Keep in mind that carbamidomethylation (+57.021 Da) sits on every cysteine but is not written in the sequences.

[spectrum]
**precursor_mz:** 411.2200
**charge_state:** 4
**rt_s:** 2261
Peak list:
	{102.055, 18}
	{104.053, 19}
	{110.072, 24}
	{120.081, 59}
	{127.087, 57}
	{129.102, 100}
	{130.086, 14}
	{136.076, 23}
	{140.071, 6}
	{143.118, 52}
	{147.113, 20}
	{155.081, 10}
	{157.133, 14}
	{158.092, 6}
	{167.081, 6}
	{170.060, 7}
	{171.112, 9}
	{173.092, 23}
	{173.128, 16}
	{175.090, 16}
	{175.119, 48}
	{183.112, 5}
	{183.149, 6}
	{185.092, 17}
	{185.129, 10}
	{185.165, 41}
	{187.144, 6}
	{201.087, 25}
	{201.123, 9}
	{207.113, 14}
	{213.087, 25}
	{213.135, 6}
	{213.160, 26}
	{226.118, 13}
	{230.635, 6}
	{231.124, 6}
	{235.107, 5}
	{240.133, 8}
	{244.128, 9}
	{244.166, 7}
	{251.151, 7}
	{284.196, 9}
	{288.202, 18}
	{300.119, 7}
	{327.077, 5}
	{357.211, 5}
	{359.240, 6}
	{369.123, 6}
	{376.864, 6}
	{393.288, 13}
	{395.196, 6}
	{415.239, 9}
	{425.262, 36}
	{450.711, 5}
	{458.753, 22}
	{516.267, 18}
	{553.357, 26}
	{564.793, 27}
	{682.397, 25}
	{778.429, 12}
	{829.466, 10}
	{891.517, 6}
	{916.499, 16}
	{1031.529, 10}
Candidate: VLAETPDSFEKHIR
Certainty: 99%
Other contenders: none in contention
Modifications: none; Elemental formula: C73H116N20O23; Theoretical neutral mass: 1640.8522 Da; Explained intensity: 55%; Protein: Nuclear pore complex protein Nup88 (NUP88, Q99567); Order not fixed by the main ion series: V1-L2, E4-T5
What each peak is: 102.055 [immonium E], 110.072 [immonium H], 120.081 [immonium F], 157.133 [int(LA-CO)], 158.092 [y_1-NH3], 173.092 [int(AE-CO)], 175.119 [y_1], 185.092 [int(PD-CO)], 185.129 [int(LA)], 185.165 [a_2], 201.087 [int(AE)], 207.113 [int(SF-CO)], 213.087 [int(PD)], 213.135 [y_3++], 213.160 [b_2], 235.107 [int(SF)], 251.151 [int(HI)], 284.196 [b_3], 288.202 [y_2], 300.119 [int(PDS)], 376.864 [y_9+++], 415.239 [y_6++], 425.262 [y_3], 458.753 [y_7++], 516.267 [y_8++], 553.357 [y_4], 564.793 [y_9++], 682.397 [y_5], 829.466 [y_6], 916.499 [y_7], 1031.529 [y_8]

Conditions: Origin (species): Homo sapiens. Sample conditions: material: peripheral blood mononuclear cells; treatment: inflammatory stimulation; extract: nuclear proteins; method: Q Exactive LC-MS/MS. Digest: trypsin. Fragmentation used: HCD.